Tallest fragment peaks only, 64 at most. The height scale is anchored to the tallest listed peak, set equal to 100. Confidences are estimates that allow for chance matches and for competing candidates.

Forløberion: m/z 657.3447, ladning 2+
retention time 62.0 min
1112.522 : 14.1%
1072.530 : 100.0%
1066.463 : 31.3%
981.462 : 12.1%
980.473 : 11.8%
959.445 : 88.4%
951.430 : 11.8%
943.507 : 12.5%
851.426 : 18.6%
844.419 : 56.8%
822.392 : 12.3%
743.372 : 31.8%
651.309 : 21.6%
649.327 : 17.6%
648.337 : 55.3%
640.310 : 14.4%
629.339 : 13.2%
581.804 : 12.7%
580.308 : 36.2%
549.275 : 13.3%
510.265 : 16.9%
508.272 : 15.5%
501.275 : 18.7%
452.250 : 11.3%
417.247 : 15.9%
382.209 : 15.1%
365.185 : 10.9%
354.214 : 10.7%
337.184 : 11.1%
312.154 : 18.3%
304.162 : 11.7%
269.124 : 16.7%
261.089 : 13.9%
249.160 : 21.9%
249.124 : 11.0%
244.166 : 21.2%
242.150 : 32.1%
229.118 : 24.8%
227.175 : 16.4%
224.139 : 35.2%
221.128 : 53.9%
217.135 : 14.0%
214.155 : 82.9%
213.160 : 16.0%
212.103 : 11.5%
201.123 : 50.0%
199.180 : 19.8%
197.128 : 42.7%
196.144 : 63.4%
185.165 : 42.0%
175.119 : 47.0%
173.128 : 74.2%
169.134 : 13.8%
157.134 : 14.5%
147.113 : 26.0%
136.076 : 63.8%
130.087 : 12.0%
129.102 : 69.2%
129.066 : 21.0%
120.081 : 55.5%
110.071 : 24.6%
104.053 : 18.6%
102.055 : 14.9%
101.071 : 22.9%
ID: QIIDTYYLER
How sure: probable, 90%
PTMs: none | Chemical formula: C60H92N14O19 | Monoisotopic mass: 1312.6663 Da | Bond coverage: 8 of 9 | Order taken from the database: Q1-I2
Peak identities: 101.071 a(1), 102.055 imm(E), 136.076 imm(Y), 175.119 y(1), 214.155 a(2), 224.139 b(2)-H2O, 242.150 b(2), 304.162 y(2), 417.247 y(3), 452.250 b(4)-H2O, 580.308 y(4), 648.337 precursor-H2O^2, 743.372 y(5), 844.419 y(6), 959.445 y(7), 1072.530 y(8)
Further peaks fit a co-eluting peptide: SIMETVASQMSK/2 at m/z 656.32, with 147.113 y(1), 201.123 b(2), 365.185 y(3), 651.309 y(6), 851.426 y(8), 980.473 y(9)

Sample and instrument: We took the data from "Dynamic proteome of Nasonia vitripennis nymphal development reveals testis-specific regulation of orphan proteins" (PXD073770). Sample: Nasonia vitripennis. Protein cleavage by trypsin. The spectra were recorded on Q Exactive HF.